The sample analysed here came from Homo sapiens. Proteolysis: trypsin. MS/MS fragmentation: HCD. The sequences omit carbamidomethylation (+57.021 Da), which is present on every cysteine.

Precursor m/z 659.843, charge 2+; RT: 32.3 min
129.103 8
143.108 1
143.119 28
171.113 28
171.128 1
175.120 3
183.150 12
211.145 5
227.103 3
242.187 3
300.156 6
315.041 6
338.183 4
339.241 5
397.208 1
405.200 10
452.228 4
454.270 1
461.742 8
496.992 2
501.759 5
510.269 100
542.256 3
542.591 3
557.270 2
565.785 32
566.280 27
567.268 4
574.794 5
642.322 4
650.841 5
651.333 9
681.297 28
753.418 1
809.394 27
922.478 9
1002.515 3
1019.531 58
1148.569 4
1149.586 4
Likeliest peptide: GLEPLKN(deam)NNYR - near certain, 98%
PTMs: deamidation on N7 | Chemical formula: C57H91N17O19 | Calculated mass: 1317.6677 Da | Explained intensity: 92% | Cleavages seen: 9 of 10 | Protein: Glutamate--cysteine ligase catalytic subunit (GCLC, P48506) | Organism: Homo sapiens | Residues whose order the peaks leave open: G1-L2
Peak assignments: y1+ = 175.12, y2+ = 338.18, y3+ = 452.23, y5+ = 681.30, y6+ = 809.39, y6++ = 405.20, y7+ = 922.48, y7++ = 461.74, y8+ = 1019.53, y8++ = 510.27, y9+ = 1148.57, y9++ = 574.79, b2+ = 171.11, b3+ = 300.16, b4+ = 397.21, b7+ = 753.42, y8-NH3++ = 501.76, y9-H2O++ = 565.79, y9-NH3++ = 566.28, a2+ = 143.12, prec-H2O++ = 650.84, prec-NH3++ = 651.33, internal-PL-CO = 183.15, internal-PL = 211.15, internal-EP = 227.10, internal-LK = 242.19, internal-PLK = 339.24, internal-PLKN(deam) = 454.27